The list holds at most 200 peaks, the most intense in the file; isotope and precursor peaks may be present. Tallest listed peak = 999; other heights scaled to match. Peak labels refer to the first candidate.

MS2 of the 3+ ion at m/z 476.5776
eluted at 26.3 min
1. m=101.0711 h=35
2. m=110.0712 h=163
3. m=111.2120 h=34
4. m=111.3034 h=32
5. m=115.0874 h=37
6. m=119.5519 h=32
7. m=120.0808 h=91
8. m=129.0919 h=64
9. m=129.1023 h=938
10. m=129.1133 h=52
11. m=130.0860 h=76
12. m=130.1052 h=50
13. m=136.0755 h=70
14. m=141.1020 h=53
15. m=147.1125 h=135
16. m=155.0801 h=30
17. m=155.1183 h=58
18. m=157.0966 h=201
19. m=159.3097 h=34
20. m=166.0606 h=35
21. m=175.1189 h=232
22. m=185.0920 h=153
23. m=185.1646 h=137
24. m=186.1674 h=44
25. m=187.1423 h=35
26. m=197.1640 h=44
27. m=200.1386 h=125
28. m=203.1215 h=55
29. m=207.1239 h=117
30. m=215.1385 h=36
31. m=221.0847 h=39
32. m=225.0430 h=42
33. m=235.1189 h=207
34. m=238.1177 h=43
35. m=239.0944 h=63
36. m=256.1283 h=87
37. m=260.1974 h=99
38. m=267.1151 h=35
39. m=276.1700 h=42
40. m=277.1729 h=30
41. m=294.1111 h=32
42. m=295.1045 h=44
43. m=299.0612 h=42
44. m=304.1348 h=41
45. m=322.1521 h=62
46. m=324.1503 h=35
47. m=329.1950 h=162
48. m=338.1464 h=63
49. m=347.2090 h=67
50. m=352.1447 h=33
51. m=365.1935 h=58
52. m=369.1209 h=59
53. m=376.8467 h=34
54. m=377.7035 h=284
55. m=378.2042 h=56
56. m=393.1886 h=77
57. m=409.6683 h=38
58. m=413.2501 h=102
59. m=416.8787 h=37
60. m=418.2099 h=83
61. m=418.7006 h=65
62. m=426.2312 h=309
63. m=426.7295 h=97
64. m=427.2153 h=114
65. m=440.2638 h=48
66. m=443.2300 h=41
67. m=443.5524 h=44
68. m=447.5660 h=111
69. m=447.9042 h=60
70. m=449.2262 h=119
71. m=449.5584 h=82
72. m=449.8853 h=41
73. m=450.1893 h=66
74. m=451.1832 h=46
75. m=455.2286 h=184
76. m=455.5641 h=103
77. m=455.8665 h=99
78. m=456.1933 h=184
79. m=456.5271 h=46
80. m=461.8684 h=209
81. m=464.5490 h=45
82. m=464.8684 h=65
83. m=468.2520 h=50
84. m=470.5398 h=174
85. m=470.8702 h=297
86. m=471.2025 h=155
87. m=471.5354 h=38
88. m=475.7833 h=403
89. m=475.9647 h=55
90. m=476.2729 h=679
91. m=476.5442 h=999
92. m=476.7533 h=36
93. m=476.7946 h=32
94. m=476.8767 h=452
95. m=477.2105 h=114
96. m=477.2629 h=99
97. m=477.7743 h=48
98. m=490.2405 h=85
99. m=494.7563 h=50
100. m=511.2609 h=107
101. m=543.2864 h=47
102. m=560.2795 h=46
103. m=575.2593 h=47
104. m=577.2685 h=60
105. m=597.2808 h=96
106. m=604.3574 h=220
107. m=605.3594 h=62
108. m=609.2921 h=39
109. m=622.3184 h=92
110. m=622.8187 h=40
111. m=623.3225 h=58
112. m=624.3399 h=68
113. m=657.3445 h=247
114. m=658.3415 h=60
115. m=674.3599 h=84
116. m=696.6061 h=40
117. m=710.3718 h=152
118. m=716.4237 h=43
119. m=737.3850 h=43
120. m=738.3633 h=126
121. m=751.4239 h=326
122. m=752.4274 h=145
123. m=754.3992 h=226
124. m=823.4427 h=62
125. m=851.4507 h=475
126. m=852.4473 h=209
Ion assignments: y1 = 175.1189, y5 = 657.3445, y6 = 754.3992, y6++ = 377.7035, y7 = 851.4507, y7++ = 426.2312, y8++ = 494.7563, y9++ = 543.2864, y11++ = 622.3184, y12+++ = 447.5660, b2 = 185.0920, b3 = 256.1283, b6 = 577.2685, b3-H2O = 238.1177, a2 = 157.0966, int SPH = 322.1521, int ASPH = 393.1886, int PPFT = 443.2300, int PASPH = 490.2405, immonium H = 110.0712, immonium F = 120.0808, immonium R = 129.1133, y6++ iso1 = 378.2042, y7++ iso1 = 426.7295, y12+++ iso1 = 447.9042, y11++ iso1 = 622.8187, y11++ iso2 = 623.3225, y7 iso1 = 852.4473
Best match: SPASPHPPPFTHR
Certainty: firm
Not ruled out: none found
Chemical formula: C65H94N20O17
Precursor mass error: +0.3 ppm
Explained intensity: 26%
Cleavages seen: 9 of 12
Protein's organism: Mus musculus
Residues whose order the peaks leave open: P9-H12

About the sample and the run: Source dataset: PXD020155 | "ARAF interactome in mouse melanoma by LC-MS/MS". The material is from Mus musculus. Sample details: strain: NRAS-mutated mouse melanoma cells; material: cultured melanoma cells; medium: HAM F-12 with 10% fetal bovine serum; extract: anti-ARAF immunoprecipitation, on-bead tryptic digest. The peptides come from proteins digested with trypsin. Peptides were fragmented with HCD and the spectra were recorded on Q Exactive HF-X.